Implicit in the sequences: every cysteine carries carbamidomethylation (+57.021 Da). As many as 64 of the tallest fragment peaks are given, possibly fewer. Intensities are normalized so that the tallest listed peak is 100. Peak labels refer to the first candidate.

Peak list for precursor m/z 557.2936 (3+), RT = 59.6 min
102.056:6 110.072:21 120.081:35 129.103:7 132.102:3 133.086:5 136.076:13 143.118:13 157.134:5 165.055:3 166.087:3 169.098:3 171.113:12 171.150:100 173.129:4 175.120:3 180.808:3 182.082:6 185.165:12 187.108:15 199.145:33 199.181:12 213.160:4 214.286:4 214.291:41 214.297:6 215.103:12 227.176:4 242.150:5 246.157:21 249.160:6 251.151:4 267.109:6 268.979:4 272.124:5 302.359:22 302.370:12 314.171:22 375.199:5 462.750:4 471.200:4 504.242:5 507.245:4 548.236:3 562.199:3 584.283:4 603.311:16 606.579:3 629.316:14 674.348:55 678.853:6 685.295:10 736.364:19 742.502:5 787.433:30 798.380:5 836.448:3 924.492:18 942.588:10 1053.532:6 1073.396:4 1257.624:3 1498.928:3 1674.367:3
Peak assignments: y1 (175.120), y2 (246.157), y3 (375.199), y4 (504.242), y5 (603.311), y6 (674.348), y7 (787.433), y8 (924.492), y8²⁺ (462.750), y9 (1053.532), y11 (1257.624), y11²⁺ (629.316), y12²⁺ (678.853), y13²⁺ (736.364), b2 (199.145), b3 (314.171), a2 (171.150), internal-AV-CO (143.118), internal-AV (171.113), internal-VD-CO (187.108), internal-VD (215.103), internal-HI (251.151), internal-EH (267.109), internal-DVG (272.124), internal-GFEH (471.200), imm. E (102.056), imm. H (110.072), imm. F (120.081)
Ranking:
1) VVDVGFEHIAVEEAR 0.99
PTMs: none | Precursor error: +7.1 ppm | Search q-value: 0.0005 | Protein: Small ribosomal subunit protein uS2 (rpsB, Q5ZUS8) | Protein positions: 163-177 | Taxon: Legionella pneumophila | Specificity: one end was not made by the enzyme | Order not shown by the fragments: G5-F6

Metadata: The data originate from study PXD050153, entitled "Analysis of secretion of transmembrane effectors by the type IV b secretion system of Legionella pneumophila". In terms of species, the sample is from Legionella pneumophila. The peptides come from proteins digested with trypsin. Spectra were acquired by HCD fragmentation; the instrument was Q Exactive.